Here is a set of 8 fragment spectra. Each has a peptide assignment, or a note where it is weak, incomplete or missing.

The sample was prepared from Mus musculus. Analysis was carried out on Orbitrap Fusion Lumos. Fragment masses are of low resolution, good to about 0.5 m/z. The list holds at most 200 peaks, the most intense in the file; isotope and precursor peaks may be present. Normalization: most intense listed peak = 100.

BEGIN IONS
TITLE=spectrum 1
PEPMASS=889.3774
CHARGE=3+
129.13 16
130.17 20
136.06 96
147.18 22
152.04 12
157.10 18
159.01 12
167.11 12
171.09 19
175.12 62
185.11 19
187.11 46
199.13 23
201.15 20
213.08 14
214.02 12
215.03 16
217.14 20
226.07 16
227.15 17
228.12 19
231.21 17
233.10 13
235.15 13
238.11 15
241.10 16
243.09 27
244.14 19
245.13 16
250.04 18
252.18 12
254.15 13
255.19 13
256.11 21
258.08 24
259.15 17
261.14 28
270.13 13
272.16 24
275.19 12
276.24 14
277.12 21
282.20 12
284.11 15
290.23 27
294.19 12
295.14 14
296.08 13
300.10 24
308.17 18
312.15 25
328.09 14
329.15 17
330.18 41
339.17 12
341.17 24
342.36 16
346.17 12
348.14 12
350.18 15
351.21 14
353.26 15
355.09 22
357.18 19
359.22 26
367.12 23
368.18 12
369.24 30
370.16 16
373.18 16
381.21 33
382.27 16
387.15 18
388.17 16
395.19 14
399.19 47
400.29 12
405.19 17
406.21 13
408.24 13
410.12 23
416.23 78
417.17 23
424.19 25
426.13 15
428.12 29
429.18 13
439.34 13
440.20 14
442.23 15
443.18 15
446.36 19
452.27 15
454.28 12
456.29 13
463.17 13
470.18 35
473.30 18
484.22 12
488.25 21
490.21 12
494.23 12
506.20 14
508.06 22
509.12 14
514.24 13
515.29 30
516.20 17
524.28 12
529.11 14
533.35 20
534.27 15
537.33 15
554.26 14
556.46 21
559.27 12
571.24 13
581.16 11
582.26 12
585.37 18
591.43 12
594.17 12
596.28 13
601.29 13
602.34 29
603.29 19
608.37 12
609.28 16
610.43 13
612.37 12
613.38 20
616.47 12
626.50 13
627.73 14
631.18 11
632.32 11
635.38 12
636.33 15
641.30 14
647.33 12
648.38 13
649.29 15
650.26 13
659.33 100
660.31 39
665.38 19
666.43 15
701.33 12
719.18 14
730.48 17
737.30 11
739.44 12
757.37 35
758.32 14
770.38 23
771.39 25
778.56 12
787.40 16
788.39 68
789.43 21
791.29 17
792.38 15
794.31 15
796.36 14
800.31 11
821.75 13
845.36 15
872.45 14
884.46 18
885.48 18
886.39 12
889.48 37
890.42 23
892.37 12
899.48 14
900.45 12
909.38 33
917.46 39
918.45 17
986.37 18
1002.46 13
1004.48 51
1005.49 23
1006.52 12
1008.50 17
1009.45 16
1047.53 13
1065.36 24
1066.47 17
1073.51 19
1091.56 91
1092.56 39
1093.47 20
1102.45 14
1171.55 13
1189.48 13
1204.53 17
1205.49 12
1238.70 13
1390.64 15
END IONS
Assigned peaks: 157.10 [y(1)-H2O], 175.12 [y(1)], 261.14 [b(2)], 272.16 [y(2)-H2O], 290.23 [y(2)], 330.18 [y(7)-H3PO4^2], 359.22 [y(3)-H3PO4], 408.24 [b(3)], 416.23 [y(4)-H3PO4], 417.17 [y(4)-H3PO4 M+1], 514.24 [y(4)], 515.29 [y(5)-H3PO4], 537.33 [b(4)], 602.34 [y(6)-H3PO4], 647.33 [b(5)-H2O], 659.33 [y(7)-H3PO4], 660.31 [y(7)-H3PO4 M+1], 665.38 [b(5)], 757.37 [y(7)], 758.32 [y(7) M+1], 788.39 [y(8)-H3PO4], 789.43 [y(8)-H3PO4 M+1], 794.31 [b(6)], 886.39 [y(8)], 892.37 [b(7)-NH3], 909.38 [b(7)], 917.46 [y(9)-H3PO4], 918.45 [y(9)-H3PO4 M+1], 1004.48 [y(10)-H3PO4], 1005.49 [y(10)-H3PO4 M+1], 1008.50 [b(8)], 1091.56 [y(11)-H3PO4], 1092.56 [y(11)-H3PO4 M+1], 1102.45 [y(10)], 1189.48 [y(11)]
Shortlist:
  LFM[Oxidation]EQEDVGLGELSSEEGSVGS[Phospho]DR (confidence 0.90)
  LFM[Oxidation]EQEDVGLGELSSEEGS[Phospho]VGSDR (confidence 0.05)
The site of the modification is ambiguous.

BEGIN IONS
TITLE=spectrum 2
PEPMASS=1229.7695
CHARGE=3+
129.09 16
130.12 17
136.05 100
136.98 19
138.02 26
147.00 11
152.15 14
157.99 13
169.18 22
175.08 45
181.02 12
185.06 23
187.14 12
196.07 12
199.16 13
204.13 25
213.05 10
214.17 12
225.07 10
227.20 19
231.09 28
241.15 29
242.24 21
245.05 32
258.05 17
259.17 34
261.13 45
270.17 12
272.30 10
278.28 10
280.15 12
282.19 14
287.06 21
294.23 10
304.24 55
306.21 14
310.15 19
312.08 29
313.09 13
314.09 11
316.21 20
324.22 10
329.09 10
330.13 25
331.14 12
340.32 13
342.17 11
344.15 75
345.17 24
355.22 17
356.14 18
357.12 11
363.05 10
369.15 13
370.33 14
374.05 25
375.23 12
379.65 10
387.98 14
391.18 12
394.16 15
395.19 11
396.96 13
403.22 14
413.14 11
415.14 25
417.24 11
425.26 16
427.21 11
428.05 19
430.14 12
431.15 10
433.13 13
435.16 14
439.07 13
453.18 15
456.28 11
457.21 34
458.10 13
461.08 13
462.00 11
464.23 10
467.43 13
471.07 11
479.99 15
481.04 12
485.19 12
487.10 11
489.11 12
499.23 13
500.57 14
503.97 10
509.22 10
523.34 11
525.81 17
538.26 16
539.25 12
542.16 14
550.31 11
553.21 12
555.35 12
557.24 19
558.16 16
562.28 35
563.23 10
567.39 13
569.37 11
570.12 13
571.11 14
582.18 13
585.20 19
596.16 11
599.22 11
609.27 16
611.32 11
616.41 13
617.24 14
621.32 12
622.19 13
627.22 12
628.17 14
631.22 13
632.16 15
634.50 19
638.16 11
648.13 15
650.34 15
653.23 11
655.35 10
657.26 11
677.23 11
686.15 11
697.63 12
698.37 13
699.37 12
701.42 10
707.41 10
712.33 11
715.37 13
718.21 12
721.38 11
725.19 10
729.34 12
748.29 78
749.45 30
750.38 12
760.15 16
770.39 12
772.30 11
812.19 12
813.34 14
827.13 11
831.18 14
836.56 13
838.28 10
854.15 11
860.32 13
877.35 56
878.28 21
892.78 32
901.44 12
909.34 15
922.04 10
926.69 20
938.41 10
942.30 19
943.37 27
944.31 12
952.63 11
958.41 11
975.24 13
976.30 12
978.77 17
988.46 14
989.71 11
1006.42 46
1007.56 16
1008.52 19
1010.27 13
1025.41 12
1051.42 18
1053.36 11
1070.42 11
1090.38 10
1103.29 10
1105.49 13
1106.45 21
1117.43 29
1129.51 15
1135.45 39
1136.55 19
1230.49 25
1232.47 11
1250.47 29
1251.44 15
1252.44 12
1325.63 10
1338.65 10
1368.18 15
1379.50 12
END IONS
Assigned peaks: no assignments
Shortlist: not identified

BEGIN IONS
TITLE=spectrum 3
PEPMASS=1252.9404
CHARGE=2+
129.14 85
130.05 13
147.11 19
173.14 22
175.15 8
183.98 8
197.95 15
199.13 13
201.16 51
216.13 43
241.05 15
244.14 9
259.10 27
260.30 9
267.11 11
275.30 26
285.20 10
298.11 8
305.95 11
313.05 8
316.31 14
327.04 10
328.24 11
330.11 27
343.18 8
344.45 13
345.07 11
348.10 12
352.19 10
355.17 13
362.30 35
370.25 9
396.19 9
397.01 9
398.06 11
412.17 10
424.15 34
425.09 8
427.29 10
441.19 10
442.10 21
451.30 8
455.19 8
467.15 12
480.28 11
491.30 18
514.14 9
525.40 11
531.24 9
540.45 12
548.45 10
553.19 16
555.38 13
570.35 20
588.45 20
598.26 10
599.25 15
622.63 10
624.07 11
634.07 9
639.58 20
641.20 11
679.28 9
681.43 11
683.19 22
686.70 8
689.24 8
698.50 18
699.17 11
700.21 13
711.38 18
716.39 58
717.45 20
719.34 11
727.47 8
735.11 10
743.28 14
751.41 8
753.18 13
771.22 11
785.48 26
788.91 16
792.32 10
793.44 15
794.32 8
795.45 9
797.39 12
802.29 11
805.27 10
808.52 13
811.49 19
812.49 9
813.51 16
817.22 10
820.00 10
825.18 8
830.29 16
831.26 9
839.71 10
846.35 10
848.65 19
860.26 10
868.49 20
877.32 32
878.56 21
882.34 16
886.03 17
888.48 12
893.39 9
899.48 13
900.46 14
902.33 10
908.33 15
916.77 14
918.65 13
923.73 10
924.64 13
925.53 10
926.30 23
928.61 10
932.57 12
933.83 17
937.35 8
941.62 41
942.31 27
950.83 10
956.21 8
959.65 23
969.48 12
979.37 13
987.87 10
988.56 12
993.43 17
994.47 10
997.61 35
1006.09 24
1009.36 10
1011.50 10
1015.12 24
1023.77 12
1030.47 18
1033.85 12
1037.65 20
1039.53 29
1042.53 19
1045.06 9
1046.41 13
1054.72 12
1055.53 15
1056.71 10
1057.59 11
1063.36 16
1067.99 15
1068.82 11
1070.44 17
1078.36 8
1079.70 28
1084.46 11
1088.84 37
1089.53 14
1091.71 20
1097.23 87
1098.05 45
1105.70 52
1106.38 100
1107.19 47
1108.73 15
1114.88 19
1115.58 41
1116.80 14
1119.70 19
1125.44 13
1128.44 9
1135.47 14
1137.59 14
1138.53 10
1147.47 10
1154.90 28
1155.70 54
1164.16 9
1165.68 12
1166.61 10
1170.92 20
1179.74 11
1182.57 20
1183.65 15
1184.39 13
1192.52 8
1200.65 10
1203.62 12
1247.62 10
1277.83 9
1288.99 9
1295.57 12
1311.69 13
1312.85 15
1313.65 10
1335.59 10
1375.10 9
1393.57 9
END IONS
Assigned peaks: 129.14 [y(1)-H2O], 147.11 [y(1)], 173.14 [a(2)], 201.16 [b(2)], 275.30 [y(2)], 330.11 [b(3)], 362.30 [y(3)], 441.19 [b(4)-H2O], 491.30 [y(4)], 716.39 [y(6)], 717.45 [y(6) M+1], 785.48 [y(7)-H3PO4], 900.46 [b(9)-H3PO4], 941.62 [y(8)-H3PO4], 1039.53 [y(8)], 1088.84 [y(18)^2], 1137.59 [y(9)-NH3], 1138.53 [y(9)-NH3 M+1], 1184.39 [b(11)]
Shortlist:
  AEEEGGS[Phospho]EEEGS[Phospho]DRS[Phospho]PQESKK (confidence 0.95)

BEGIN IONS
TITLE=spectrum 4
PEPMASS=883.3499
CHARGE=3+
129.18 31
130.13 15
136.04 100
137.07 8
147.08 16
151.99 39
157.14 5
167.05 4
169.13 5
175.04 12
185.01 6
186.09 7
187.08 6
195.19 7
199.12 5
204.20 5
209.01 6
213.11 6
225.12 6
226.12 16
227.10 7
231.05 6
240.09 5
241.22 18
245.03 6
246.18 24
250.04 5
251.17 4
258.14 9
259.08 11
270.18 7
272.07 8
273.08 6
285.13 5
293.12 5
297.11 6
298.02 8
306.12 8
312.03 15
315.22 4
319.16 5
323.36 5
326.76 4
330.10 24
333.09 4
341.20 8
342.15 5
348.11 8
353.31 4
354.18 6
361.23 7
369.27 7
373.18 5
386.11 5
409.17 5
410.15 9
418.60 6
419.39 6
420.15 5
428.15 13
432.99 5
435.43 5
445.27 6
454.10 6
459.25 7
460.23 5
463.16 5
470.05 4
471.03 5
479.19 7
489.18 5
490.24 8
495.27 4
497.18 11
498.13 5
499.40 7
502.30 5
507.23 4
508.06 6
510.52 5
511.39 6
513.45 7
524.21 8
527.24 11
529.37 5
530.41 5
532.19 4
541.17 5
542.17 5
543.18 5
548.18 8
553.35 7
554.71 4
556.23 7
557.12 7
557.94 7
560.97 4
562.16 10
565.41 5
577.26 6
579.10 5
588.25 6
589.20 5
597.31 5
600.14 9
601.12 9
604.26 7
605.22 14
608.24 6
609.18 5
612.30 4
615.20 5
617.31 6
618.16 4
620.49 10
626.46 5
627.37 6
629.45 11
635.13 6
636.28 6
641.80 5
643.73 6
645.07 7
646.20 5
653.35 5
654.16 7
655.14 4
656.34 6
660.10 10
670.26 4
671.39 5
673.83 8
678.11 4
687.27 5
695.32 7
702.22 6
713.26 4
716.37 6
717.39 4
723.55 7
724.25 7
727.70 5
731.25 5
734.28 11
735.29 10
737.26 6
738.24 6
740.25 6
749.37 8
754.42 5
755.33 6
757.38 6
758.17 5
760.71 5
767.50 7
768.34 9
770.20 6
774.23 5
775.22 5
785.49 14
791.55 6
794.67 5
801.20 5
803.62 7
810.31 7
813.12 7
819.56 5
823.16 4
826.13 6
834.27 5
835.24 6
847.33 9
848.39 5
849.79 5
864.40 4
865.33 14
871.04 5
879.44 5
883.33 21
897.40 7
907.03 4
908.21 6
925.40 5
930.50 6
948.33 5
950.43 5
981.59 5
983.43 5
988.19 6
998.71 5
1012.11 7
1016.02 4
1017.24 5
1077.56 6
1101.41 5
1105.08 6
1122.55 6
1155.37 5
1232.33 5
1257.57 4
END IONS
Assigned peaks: 129.18 [y(1)-H2O], 147.08 [y(1)], 226.12 [b(2)], 246.18 [y(2)], 341.20 [b(3)], 361.23 [y(3)], 490.24 [y(4)], 497.18 [b(5)], 527.24 [b(10)-H3PO4^2], 605.22 [y(5)], 734.28 [y(6)], 754.42 [b(7)], 847.33 [y(7)], 848.39 [y(7) M+1]
Shortlist:
  KPDGVKES[Phospho]TESS[Phospho]NTT[Phospho]IEDEDVK (confidence 0.10)
  KPDGVKES[Phospho]TES[Phospho]SNTT[Phospho]IEDEDVK (confidence 0.10)
  KPDGVKES[Phospho]TESSNT[Phospho]T[Phospho]IEDEDVK (confidence 0.10)
  KPDGVKEST[Phospho]ESS[Phospho]NTT[Phospho]IEDEDVK (confidence 0.10)
The site of the modification is ambiguous.

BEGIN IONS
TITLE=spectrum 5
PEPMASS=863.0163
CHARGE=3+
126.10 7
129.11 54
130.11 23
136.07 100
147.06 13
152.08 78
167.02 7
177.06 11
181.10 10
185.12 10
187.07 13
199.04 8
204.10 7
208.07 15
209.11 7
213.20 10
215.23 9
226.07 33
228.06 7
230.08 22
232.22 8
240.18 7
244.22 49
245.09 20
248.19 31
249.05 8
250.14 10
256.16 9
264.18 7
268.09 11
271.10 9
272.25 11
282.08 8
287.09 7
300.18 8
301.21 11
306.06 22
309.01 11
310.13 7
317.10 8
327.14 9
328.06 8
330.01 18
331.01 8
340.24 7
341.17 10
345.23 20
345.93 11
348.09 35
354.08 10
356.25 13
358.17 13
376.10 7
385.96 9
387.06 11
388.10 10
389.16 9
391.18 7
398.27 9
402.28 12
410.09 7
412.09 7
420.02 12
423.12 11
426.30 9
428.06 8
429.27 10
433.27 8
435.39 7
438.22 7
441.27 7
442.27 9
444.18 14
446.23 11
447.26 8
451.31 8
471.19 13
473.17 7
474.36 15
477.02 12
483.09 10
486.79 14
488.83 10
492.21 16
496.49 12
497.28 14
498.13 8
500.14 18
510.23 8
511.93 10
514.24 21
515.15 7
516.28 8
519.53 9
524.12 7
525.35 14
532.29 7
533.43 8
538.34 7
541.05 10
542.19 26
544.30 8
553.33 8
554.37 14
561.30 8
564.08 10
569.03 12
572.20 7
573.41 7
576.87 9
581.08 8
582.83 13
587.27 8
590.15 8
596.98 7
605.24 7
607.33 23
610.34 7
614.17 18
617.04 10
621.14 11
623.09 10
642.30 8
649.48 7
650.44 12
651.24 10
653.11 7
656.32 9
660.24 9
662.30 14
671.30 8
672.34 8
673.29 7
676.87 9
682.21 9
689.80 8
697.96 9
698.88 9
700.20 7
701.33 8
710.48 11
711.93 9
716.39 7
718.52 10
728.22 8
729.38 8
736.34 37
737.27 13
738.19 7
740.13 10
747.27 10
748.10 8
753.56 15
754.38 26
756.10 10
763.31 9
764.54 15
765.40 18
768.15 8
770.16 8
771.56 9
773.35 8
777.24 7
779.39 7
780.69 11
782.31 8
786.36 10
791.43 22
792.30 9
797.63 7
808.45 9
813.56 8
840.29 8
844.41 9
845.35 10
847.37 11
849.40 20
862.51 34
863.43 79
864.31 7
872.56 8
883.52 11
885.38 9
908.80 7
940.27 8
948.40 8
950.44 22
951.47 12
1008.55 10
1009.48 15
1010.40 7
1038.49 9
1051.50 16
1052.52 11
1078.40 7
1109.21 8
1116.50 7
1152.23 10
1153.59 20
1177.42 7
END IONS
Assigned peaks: 129.11 [y(1)-H2O], 147.06 [y(1)], 226.07 [b(2)-NH3], 248.19 [y(2)], 341.17 [b(3)-NH3], 345.23 [y(3)-H2O], 358.17 [b(3)], 492.21 [y(4)], 497.28 [b(5)-NH3], 514.24 [b(5)], 515.15 [b(5) M+1], 572.20 [b(11)-H3PO4^2], 607.33 [y(5)], 642.30 [b(6)], 711.93 [b(12)^2], 736.34 [y(6)], 737.27 [y(6) M+1], 754.38 [b(7)-NH3], 849.40 [y(7)], 908.80 [y(15)^2], 950.44 [y(8)], 951.47 [y(8) M+1], 1051.50 [y(9)], 1052.52 [y(9) M+1]
Shortlist:
  KNDGVKESSES[Phospho]T[Phospho]NTTIEDEDTK (confidence 0.25)
  KNDGVKESS[Phospho]EST[Phospho]NTTIEDEDTK (confidence 0.20)
  KNDGVKES[Phospho]SEST[Phospho]NTTIEDEDTK (confidence 0.15)
  KNDGVKES[Phospho]S[Phospho]ESTNTTIEDEDTK (confidence 0.15)
The site of the modification is ambiguous.

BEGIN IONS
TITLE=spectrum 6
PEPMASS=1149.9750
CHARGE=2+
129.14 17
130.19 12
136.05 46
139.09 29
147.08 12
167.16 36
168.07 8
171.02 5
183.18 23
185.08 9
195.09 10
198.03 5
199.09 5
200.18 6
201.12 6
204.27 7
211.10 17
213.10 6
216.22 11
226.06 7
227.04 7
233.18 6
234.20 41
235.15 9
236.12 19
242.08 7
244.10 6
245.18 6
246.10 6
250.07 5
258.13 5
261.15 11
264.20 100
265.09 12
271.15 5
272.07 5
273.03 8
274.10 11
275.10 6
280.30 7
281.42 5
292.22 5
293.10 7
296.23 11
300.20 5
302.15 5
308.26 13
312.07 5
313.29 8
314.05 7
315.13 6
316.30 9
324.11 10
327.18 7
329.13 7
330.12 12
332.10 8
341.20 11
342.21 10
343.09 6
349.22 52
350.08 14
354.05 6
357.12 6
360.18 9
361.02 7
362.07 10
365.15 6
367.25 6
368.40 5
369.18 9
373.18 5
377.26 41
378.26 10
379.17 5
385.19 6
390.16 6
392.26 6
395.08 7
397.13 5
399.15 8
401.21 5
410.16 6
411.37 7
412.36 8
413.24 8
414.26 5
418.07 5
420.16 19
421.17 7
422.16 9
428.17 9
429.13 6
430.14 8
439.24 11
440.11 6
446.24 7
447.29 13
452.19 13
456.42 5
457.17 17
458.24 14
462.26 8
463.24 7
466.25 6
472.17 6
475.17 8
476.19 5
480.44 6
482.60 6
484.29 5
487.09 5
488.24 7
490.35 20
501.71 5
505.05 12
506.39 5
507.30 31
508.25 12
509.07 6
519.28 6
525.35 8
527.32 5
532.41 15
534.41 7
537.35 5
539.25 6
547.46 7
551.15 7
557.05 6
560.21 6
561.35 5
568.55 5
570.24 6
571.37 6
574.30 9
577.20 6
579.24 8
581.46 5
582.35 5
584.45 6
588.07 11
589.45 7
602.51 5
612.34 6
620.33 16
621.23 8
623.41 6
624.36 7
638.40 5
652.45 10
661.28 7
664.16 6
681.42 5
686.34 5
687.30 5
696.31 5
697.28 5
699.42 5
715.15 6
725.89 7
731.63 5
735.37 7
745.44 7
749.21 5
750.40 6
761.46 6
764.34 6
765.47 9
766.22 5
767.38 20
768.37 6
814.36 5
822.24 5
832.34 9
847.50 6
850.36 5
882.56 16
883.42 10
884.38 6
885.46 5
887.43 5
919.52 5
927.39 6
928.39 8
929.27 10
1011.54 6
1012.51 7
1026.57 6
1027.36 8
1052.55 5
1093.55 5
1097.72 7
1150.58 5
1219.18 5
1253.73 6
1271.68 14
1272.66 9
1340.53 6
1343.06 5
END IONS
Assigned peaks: 129.14 [y(1)-H2O], 136.05 [Imm-Y], 147.08 [y(1)], 167.16 [b(2)-H3PO4], 216.22 [y(2)-H2O], 234.20 [y(2)], 264.20 [b(3)-H3PO4], 265.09 [b(2)], 349.22 [y(3)], 350.08 [y(3) M+1], 362.07 [b(3)], 377.26 [b(4)-H3PO4], 378.26 [b(4)-H3PO4 M+1], 420.16 [y(4)], 421.17 [y(4) M+1], 447.29 [a(4)], 457.17 [b(4)-H2O], 475.17 [b(4)], 490.35 [b(5)-H3PO4], 507.30 [y(5)], 508.25 [y(5) M+1], 547.46 [b(6)-H3PO4], 620.33 [y(6)], 621.23 [y(6) M+1], 750.40 [y(7)-NH3], 767.38 [y(7)], 768.37 [y(7) M+1], 882.56 [y(8)], 883.42 [y(8) M+1], 1011.54 [y(9)], 1271.68 [y(11)], 1272.66 [y(11) M+1]
Shortlist:
  S[Phospho]PPLLGSES[Phospho]PYEDFLSADSK (confidence 0.80)
  S[Phospho]PPLLGS[Phospho]ESPYEDFLSADSK (confidence 0.20)
The site of the modification is ambiguous.

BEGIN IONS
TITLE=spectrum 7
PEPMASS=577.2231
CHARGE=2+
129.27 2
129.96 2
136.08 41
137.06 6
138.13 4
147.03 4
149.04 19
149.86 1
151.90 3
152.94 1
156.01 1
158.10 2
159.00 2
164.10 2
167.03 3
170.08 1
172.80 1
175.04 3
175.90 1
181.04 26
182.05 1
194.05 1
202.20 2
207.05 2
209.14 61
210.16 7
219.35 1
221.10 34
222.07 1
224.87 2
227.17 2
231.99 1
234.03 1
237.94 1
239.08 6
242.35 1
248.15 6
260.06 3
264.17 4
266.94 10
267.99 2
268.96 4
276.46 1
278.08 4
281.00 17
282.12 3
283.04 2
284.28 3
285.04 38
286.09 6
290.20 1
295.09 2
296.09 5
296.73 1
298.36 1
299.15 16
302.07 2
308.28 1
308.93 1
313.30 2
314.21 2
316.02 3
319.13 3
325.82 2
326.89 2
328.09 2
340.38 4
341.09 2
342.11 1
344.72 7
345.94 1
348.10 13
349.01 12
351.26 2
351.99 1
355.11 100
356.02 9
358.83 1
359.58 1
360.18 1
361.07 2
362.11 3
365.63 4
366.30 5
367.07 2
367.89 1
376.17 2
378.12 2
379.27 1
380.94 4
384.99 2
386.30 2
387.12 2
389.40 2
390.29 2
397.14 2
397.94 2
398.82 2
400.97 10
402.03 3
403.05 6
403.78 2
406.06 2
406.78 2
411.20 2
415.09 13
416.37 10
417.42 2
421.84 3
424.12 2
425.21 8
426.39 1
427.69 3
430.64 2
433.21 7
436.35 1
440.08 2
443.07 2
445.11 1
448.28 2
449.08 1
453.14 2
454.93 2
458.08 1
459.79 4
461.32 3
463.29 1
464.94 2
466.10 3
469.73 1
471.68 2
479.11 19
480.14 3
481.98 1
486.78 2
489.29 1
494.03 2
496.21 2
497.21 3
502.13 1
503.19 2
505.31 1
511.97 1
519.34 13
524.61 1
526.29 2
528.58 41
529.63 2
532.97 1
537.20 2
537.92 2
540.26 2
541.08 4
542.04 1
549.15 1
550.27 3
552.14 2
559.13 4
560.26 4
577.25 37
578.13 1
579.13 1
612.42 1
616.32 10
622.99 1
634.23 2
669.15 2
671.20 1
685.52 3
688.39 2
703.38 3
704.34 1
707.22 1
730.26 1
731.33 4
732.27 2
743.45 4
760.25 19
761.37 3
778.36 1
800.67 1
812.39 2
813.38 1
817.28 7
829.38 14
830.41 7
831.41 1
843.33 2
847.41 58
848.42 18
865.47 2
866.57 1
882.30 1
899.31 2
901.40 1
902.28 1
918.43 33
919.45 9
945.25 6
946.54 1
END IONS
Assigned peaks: 175.04 [y(1)], 181.04 [a(2)], 209.14 [b(2)], 278.08 [b(3)-H2O], 296.09 [b(3)], 319.13 [y(3)], 376.17 [y(4)], 415.09 [y(5)-H2O], 433.21 [y(5)], 479.11 [b(6)-H2O], 480.14 [b(6)-H2O M+1], 497.21 [b(6)], 528.58 [prec-H3PO4^2], 616.32 [y(8)-H3PO4], 760.25 [y(10)-H3PO4 or b(9)-H2O], 817.28 [b(10)-H2O], 847.41 [y(11)-H3PO4], 848.42 [y(11)-H3PO4 M+1], 918.43 [y(12)-H3PO4], 919.45 [y(12)-H3PO4 M+1], 945.25 [y(11)]
Shortlist:
  HASGSGGS[Phospho]GGGSR (confidence 0.70)
  HASGS[Phospho]GGSGGGSR (confidence 0.25)
The site of the modification is ambiguous.

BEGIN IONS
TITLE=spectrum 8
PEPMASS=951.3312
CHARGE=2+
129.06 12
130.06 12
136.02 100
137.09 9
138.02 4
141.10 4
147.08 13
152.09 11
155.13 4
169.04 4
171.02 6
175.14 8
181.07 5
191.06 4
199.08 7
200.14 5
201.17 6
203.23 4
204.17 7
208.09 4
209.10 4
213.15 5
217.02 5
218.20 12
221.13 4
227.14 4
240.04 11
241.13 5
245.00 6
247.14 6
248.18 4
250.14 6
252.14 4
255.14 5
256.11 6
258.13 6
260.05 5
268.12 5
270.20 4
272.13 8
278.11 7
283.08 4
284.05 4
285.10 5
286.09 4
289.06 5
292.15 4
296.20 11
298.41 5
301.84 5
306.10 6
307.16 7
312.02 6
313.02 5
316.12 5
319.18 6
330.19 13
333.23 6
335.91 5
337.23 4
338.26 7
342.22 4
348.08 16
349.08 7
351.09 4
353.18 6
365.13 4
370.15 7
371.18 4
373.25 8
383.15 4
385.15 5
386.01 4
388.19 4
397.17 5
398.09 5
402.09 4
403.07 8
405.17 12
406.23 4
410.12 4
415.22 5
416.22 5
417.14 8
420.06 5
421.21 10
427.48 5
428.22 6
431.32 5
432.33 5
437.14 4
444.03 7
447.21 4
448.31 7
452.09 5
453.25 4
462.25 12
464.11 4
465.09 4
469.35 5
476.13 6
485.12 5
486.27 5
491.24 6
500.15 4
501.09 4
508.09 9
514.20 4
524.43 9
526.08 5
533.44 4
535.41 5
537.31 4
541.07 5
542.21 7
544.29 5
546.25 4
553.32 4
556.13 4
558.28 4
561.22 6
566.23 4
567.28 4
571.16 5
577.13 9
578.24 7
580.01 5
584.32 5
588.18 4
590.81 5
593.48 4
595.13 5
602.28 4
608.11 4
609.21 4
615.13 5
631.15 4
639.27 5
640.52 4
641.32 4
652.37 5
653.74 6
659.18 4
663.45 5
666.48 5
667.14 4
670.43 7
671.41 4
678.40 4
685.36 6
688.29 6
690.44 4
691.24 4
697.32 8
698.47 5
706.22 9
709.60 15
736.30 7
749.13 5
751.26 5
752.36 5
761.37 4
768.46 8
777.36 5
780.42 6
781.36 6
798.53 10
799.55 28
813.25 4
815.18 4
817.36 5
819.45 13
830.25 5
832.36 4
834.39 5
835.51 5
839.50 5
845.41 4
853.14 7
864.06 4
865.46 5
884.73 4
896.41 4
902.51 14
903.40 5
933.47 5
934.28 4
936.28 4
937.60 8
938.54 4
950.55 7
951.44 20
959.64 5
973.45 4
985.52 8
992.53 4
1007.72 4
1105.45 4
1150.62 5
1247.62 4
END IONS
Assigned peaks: no assignments
Shortlist: unassigned